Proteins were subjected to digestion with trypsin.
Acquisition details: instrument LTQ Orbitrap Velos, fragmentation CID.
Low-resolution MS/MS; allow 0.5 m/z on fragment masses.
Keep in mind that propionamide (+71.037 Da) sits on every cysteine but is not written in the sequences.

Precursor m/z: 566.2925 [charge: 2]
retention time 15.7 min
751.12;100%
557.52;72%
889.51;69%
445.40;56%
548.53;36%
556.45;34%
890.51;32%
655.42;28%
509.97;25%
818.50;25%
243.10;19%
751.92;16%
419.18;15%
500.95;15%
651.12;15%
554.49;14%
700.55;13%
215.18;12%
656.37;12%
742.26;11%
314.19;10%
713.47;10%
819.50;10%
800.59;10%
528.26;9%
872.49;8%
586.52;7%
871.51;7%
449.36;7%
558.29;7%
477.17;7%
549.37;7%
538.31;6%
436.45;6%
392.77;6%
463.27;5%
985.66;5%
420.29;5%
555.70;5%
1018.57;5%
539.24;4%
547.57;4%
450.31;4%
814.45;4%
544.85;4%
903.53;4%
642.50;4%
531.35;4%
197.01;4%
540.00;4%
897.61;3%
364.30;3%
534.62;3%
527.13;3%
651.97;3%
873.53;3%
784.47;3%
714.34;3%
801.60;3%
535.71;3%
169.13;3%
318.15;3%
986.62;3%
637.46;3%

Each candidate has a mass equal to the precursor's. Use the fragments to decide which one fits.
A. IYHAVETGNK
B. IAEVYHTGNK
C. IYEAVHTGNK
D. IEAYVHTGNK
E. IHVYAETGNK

The peptide is IEAYVHTGNK (D). b and y ions that find a matching peak: 10 for A, 12 for B, 12 for C, 17 for D and 10 for E.

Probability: 0.99
Fragment annotation: 318.15: y3 | 419.18: y4 | 556.45: y5 | 655.42: y6 | 818.50: y7 | 889.51: y8 | 445.40: y8++ | 1018.57: y9 | 509.97: y9++ | 243.10: b2 | 314.19: b3 | 477.17: b4 | 713.47: b6 | 814.45: b7 | 985.66: b9 | 538.31: y5-H2O | 637.46: y6-H2O | 872.49: y8-NH3 | 500.95: y9-H2O++ | 215.18: a2 | 449.36: a4 | 557.52: precursor-H2O++ | 420.29: y4 M+1 | 656.37: y6 M+1 | 714.34: b6 M+1 | 819.50: y7 M+1 | 873.53: y8-NH3 M+1 | 890.51: y8 M+1 | 986.62: b9 M+1